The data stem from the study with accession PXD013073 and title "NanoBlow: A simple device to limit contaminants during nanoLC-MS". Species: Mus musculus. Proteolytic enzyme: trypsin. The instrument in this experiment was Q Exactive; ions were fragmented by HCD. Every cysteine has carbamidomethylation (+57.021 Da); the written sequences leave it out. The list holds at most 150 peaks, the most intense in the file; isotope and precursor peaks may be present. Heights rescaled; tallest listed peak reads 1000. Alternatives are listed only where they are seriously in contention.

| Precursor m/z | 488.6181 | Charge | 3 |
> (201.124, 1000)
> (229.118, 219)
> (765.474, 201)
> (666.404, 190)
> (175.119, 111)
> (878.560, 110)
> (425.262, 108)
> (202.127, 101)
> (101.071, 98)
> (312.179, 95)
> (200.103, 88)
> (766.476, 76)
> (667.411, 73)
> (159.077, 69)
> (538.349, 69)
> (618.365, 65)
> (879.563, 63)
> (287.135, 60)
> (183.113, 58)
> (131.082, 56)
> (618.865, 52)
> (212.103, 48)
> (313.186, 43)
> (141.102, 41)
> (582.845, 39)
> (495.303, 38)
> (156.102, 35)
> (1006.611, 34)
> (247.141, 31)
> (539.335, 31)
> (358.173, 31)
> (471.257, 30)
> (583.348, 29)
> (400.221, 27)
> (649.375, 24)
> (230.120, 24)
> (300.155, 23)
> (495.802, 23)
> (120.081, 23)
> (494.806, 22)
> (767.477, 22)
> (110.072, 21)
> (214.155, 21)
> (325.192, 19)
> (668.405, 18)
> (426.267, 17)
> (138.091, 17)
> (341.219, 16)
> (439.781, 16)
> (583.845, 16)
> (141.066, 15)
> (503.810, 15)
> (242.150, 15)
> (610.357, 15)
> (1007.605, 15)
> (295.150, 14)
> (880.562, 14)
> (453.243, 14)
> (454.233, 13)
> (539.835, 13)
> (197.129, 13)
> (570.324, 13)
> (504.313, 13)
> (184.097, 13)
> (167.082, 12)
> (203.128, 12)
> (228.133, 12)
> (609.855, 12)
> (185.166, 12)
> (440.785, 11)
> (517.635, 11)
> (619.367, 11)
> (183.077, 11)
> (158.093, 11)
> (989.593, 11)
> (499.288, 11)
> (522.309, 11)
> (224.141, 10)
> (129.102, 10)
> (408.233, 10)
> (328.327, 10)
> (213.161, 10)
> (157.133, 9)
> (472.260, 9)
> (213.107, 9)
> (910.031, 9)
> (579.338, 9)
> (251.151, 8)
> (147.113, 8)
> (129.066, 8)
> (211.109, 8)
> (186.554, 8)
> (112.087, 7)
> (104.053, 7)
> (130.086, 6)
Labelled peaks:
mz,ion
201.124,a2
229.118,b2
765.474,y6
666.404,y5
175.119,y1
878.560,y7
425.262,y3
202.127,a2 isotope
101.071,immonium Q
312.179,y2
200.103,internal AQ
766.476,y6 isotope
667.411,y5 isotope
159.077,internal AS
538.349,y4
618.365,y11++
879.563,y7 isotope
287.135,internal SAQ
131.082,internal AS-CO
618.865,y11++ isotope
313.186,internal AQL
582.845,y10++
495.303,y8-NH3++
1006.611,y8
539.335,y9++
358.173,internal ASAQ
583.348,y10++ isotope
400.221,internal SAQL
649.375,y5-NH3
230.120,b2 isotope
300.155,b3
495.802,y8-NH3++ isotope
767.477,y6 2nd isotope
110.072,immonium H
214.155,internal QL-CO
325.192,y5-NH3++
426.267,y3 isotope
341.219,internal QLV
439.781,y7++
583.845,y10++ 2nd isotope
141.066,internal AS-H2O
503.810,y8++
242.150,internal QL
610.357,y11-NH3++ isotope
1007.605,y8 isotope
295.150,y2-NH3
880.562,y7 2nd isotope
539.835,y9++ isotope
504.313,y8++ isotope
228.133,internal VQ
609.855,y11-NH3++
185.166,internal LV-CO
619.367,y11++ 2nd isotope
158.093,y1-NH3
989.593,y8-NH3
408.233,y3-NH3
213.161,internal LV
251.151,internal LH
211.109,b2-H2O
112.087,immonium R-NH3
Best hit: DLASAQLVQILHR
Confidence: 99%
Formula: C64H110N20O19; Mass error: +4.7 ppm; Precursor neutral mass: 1462.832 Da; Residues the ladder does not order: D1-L2